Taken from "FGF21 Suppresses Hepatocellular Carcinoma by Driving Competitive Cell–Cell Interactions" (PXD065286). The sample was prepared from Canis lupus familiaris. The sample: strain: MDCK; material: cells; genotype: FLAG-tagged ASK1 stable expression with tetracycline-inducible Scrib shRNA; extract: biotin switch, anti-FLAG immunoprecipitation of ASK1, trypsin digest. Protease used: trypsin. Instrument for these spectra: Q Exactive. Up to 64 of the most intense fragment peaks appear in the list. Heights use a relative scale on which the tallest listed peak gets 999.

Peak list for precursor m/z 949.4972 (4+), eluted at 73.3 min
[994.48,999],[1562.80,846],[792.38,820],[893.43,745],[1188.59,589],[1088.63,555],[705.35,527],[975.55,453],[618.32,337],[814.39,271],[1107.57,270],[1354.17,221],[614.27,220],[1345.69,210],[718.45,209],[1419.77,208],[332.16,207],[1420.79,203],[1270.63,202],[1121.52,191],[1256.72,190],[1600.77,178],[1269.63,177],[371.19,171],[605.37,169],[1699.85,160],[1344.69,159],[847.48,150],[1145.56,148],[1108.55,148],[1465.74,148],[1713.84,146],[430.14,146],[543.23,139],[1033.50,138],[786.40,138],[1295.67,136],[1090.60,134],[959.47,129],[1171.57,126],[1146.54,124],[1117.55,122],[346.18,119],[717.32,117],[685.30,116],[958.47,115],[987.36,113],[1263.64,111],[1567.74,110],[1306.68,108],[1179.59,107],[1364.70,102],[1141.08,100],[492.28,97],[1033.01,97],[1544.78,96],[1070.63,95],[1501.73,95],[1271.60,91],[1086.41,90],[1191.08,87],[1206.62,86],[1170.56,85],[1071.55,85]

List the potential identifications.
{"LKYSIIEQLPAYPTLFSMHPTTGVITTSSSQLDR": "almost certain"}

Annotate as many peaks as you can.
618.32 [y5]; 705.35 [y6 +S]; 792.38 [y7 +S]; 893.43 [y8 +T]; 994.48 [y9 +T]; 1107.57 [y10 +I]; 1206.62 [y11 +V]; 1263.64 [y12 +G]; 1364.70 [y13 +T]; 1465.74 [y14 +T]; 1562.80 [y15 +P]; 1699.85 [y16 +H]; 959.47 [y18^2 +SM]; 1033.01 [y19^2 +F]; 1188.59 [y22^2 +PTL]; 1354.17 [y25^2 +PAY]; 492.28 [b4]; 605.37 [b5 +I]; 718.45 [b6 +I]; 847.48 [b7 +E]; 975.55 [b8 +Q]; 1088.63 [b9 +L]; 1256.72 [b11 +PA]; 1419.77 [b12 +Y]; 1344.69 [b24^2]; 1544.78 [y15-18]; 1179.59 [y22-18^2]; 1070.63 [b9-18]; 332.16 [int PAY]; 371.19 [int IEQ]

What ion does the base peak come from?
That's y9 at m/z 994.48, in other words the last 9 residues (TTSSSQLDR), charge 1+.

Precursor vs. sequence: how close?
The calculated m/z equals 949.4973; accordingly, the error equals -0.1 ppm.

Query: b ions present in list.
b4, b5, b6, b7, b8, b9, b11, b12 and b24.

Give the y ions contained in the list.
y5, y6, y7, y8, y9, y10, y11, y12, y13, y14, y15, y16, y18, y19, y22 and y25.